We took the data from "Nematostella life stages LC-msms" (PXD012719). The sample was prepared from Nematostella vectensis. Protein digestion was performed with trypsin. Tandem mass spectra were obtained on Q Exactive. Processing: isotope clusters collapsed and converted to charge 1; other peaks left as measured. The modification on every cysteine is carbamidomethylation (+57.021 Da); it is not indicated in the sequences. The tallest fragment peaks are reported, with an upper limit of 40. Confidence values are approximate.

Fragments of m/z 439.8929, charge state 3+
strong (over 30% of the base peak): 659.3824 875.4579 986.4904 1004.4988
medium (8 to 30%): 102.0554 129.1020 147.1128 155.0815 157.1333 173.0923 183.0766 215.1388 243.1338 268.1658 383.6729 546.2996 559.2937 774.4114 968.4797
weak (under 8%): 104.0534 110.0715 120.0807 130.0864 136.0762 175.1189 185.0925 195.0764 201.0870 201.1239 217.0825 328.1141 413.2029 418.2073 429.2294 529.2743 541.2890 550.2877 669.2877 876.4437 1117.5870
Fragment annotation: 147.1128 [y1]; 546.2996 [y4]; 659.3824 [y5]; 774.4114 [y6]; 875.4579 [y7]; 1004.4988 [y8]; 1117.5870 [y9]; 559.2937 [y9++]; 201.0870 [b2]; 129.1020 [y1-H2O]; 130.0864 [y1-NH3]; 529.2743 [y4-NH3]; 429.2294 [y7-H2O++]; 986.4904 [y8-H2O]; 550.2877 [y9-H2O++]; 183.0766 [b2-H2O]; 102.0554 [a1]; 173.0923 [a2]; 215.1388 [IE-CO internal]; 217.0825 [TD internal]; 243.1338 [IE internal]
Candidates, best first:
  EAIETDINREK - 99%
PTMs: none; Chemical formula: C54H92N16O22; Calculated mass: 1316.6572 Da; Share of listed intensity explained: 78%; Bond coverage: 7 of 10; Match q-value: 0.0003; From protein: vesicle-fusing ATPase (NEMVEDRAFT_v1g190325, A7SJ61); Residues: 696-706; Neutral mass: 1316.657 Da; Residues the ladder does not order: E1-A2, N8-E10